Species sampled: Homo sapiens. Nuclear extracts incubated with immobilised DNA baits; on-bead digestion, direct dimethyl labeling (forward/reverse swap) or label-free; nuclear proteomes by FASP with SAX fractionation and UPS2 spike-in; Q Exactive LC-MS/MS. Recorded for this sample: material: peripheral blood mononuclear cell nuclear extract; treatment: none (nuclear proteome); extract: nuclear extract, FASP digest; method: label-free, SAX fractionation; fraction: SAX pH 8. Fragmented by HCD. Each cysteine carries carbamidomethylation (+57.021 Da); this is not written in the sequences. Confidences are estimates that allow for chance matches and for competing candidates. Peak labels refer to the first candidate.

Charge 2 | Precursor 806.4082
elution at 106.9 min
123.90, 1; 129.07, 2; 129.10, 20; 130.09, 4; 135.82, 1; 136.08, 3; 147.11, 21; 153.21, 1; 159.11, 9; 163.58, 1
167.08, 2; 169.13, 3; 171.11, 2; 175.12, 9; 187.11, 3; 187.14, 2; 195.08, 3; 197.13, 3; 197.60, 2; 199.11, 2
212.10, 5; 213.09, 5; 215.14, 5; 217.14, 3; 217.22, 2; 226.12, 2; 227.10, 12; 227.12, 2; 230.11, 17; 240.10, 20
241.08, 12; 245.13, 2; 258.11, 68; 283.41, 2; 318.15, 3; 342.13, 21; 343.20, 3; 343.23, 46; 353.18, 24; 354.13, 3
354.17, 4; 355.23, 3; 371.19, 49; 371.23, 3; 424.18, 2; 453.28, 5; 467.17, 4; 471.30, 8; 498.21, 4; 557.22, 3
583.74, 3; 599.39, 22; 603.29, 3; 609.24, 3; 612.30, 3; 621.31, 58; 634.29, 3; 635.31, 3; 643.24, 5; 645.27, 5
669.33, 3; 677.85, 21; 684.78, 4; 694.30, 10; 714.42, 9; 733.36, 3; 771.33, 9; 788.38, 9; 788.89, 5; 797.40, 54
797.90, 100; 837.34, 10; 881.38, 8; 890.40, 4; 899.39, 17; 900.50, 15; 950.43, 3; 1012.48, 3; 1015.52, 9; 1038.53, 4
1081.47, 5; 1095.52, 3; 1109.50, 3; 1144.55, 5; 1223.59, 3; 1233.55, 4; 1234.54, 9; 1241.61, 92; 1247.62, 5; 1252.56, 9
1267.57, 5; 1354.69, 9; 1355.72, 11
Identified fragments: 147.11 [y1] | 343.23 [y3] | 471.30 [y4] | 599.39 [y5] | 714.42 [y6] | 900.50 [y7] | 1015.52 [y8] | 1144.55 [y9] | 1241.61 [y10] | 621.31 [y10(2+)] | 1354.69 [y11] | 677.85 [y11(2+)] | 258.11 [b2] | 371.19 [b3] | 733.36 [b12(2+)] | 129.10 [y1-H2O] | 130.09 [y1-NH3] | 453.28 [y4-H2O] | 1223.59 [y10-H2O] | 612.30 [y10-H2O(2+)] | 240.10 [b2-H2O] | 241.08 [b2-NH3] | 353.18 [b3-H2O] | 354.17 [b3-NH3] | 694.30 [b6-H2O] | 1252.56 [b10-NH3] | 230.11 [a2] | 343.20 [a3] | 797.40 [parent-H2O(2+)] | 797.90 [parent-NH3(2+)] | 169.13 [PV-CO internal] | 197.13 [PV internal] | 199.11 [PE-CO internal] | 226.12 [QP internal] | 227.10 [PE internal] | 342.13 [PED internal] | 643.24 [PEDWD internal] | 771.33 [PEDWDK internal]
Sequences that fit:
1) QELPEDWDKQPVK, confident
Elemental formula: C72H110N18O24
Theoretical neutral mass: 1610.7940 Da
Precursor mass error: +4.8 ppm
Share of listed intensity explained: 77%
Backbone bonds with an ion: 10 of 12
From protein: Protein disulfide-isomerase (P4HB, P07237)
Organism: Homo sapiens
Measured neutral mass: 1610.802 Da
Order not fixed by the main ion series: Q1-E2, P11-V12